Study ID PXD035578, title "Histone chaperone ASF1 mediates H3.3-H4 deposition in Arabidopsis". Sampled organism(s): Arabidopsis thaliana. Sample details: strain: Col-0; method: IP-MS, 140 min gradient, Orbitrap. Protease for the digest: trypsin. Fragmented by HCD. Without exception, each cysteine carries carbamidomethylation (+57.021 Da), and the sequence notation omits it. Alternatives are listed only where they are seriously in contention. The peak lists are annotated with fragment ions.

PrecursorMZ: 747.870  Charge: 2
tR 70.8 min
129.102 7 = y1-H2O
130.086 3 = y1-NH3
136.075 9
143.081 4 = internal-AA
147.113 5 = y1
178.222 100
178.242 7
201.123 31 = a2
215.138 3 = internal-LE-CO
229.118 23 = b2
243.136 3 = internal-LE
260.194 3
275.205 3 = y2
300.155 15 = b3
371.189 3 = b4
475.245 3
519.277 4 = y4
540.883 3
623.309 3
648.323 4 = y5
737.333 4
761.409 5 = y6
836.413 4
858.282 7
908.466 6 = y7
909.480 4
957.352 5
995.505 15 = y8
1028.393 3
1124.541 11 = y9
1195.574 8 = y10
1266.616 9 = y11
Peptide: DLAAESFLEDEKK (confidence 0.99)
Modified residues: none | Molecular formula: C65H103N15O25 | Intensity explained: 51% | Bond coverage: 10 of 12 | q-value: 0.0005 | Residues whose order the peaks leave open: D1-L2, D10-E11